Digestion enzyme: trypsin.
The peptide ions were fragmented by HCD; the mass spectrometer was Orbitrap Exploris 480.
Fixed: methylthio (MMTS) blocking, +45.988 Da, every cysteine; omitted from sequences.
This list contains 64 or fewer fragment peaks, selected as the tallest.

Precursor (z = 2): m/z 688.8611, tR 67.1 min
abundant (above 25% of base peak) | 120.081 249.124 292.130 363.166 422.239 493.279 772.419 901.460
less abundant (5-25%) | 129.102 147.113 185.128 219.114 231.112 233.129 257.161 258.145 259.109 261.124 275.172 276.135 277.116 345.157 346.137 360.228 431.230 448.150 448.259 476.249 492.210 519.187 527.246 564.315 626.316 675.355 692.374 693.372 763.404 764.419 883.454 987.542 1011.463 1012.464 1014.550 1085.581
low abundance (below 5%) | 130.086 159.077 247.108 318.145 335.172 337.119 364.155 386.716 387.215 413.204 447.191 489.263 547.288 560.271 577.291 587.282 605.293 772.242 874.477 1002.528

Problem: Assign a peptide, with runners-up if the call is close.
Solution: SGFALEPSVENVK
Confidence: near certain

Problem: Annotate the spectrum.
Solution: 120.081 is immonium F, 129.102 is y1-H2O, 130.086 is y1-NH3, 147.113 is y1, 185.128 is int AL, 219.114 is int FA, 276.135 is int GFA, 292.130 is b3, 335.172 is a4, 345.157 is b4-H2O, 360.228 is y3, 363.166 is b4, 386.716 is y7++, 413.204 is int EPSV, 448.259 is a5, 476.249 is b5, 489.263 is y4, 527.246 is int PSVEN, 587.282 is b6-H2O, 605.293 is b6, 626.316 is int PSVENV, 772.419 is y7, 883.454 is y8-H2O, 901.460 is y8, 1014.550 is y9, 1085.581 is y10

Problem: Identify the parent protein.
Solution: Protein phosphatase 1B (Ppm1b, P35815), residues 91 to 103.

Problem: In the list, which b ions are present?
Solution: b3, b4, b5 and b6.

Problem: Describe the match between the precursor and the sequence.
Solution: The deviation from the calculated m/z of 688.8564 is +6.8 ppm.

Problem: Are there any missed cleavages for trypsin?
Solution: The peptide contains none.